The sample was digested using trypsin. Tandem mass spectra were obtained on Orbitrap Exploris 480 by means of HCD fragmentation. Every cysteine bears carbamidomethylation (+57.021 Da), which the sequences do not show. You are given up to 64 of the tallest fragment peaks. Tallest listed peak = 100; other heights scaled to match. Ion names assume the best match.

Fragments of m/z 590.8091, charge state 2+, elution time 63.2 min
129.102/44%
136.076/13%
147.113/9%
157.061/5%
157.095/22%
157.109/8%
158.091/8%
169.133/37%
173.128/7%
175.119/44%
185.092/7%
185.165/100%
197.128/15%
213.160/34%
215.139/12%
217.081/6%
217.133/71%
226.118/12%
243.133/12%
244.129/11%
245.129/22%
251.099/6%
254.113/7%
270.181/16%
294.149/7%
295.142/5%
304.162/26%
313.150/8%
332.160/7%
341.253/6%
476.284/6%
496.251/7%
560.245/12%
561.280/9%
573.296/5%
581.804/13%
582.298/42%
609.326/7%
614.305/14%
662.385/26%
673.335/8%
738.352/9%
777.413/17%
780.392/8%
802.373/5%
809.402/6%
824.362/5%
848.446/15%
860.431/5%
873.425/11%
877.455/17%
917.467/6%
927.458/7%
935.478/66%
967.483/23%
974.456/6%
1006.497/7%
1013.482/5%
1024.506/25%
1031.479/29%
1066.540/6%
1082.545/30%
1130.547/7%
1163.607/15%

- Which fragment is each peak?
  157.11 is y1-H2O | 158.09 is y1-NH3 | 175.12 is y1 | 304.16 is y2 | 581.80 is prec-H2O(2+) | 582.30 is prec-NH3(2+) | 780.39 is y6 | 860.43 is b7-NH3 | 877.46 is b7 | 927.46 is y7 | 1006.50 is b8 | 1024.51 is y8

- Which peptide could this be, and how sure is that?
  RPFFSLEER
Est. probability: 99%
Likely also present: LVGVSSPVGTAELHEM(+15.99)K [z=3] - 147.11 is y1 | 213.16 is b2 | 270.18 is b3 | 294.15 is y2 | 560.25 is y4 | 673.34 is y5 | 802.37 is y6 | 974.46 is y8 | 1031.48 is y9 | 1130.55 is y10